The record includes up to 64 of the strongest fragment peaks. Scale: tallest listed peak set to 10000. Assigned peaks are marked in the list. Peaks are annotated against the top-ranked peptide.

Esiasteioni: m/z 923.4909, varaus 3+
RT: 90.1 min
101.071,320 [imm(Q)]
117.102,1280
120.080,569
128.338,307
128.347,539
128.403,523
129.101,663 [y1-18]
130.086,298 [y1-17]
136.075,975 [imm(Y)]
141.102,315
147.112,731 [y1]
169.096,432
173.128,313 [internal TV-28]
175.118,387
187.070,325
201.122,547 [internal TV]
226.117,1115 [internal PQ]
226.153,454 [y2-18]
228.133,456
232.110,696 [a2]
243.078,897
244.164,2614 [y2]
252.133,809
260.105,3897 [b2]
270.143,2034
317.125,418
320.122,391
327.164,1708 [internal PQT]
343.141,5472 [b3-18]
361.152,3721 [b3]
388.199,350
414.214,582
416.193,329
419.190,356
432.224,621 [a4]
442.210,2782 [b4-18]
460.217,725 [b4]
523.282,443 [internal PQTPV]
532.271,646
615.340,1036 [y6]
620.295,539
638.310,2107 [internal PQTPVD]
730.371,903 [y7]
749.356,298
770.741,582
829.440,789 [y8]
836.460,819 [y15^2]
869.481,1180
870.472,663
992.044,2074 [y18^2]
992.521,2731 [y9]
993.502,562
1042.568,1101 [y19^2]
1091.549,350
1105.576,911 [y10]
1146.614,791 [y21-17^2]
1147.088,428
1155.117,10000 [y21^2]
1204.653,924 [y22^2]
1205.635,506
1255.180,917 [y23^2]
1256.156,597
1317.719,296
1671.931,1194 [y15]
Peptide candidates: {"VC(cam)TVPQTPVDPLKDIIYVDGNSLPK": "confident, 99%"}
PTMs: carbamidomethylation on C2; Precursor error: +1.5 ppm; Matched intensity: 75%; Bonds covered: 13 of 24; From protein: RNA-binding S4 domain-containing protein (AXG93_522s1040, A0A176VVI9); Location: 288-312; Taxon: Marchantia polymorpha

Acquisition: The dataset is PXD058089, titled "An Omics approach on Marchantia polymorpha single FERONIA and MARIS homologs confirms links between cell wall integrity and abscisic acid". This one is from Marchantia polymorpha. Recorded for this sample: run type: fraction series; material: thallus with rhizoids; pooled conditions: Tak-1, Tak-2, Mpfer-1, Mpmri-1; extract: strong cation exchange fractionation; fraction: SCX fraction 6. enzyme=trypsin. The peptide ions were fragmented by HCD; the mass spectrometer was Q Exactive Plus.